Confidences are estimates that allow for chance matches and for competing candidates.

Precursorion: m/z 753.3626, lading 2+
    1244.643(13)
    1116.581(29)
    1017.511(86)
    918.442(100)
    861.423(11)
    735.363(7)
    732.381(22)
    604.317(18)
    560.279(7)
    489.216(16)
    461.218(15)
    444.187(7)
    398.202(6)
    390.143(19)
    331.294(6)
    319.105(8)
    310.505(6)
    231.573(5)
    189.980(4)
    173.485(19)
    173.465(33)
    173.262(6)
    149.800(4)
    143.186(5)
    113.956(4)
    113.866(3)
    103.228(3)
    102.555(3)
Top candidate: C[Carbamidomethyl]TGAVVGEQPFGGAR
Certainty: almost certain
Modifications: carbamidomethylation on C1
Chemical formula: C63H100N20O21S
Calculated monoisotopic mass: 1504.7093 Da
Precursor mass error: +0.9 ppm
Explained intensity: 73%
Protein match: Multifunctional fusion protein (put2, B6K1X2)
Protein's organism: Schizosaccharomyces japonicus
Precursor neutral mass: 1504.711 Da
Order not fixed by the main ion series: C1-T2, P10-R15
Identified fragments: 918.442: y9; 1017.511: y10; 1116.581: y11; 732.381: y7; 390.143: b4; 604.317: y6; 489.216: b5; 461.218: a5; 1244.643: y13; 861.423: y8; 319.105: b3

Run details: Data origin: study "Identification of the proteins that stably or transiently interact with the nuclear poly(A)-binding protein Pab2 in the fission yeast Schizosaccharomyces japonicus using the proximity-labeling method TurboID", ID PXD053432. Biological source: Schizosaccharomyces japonicus. Conditions of this sample: material: vegetative cells; genotype: parental strain (untagged); treatment: no bait (parental control); extract: streptavidin enrichment of biotinylated proteins. Protease: trypsin. Instrument: Orbitrap Fusion, HCD.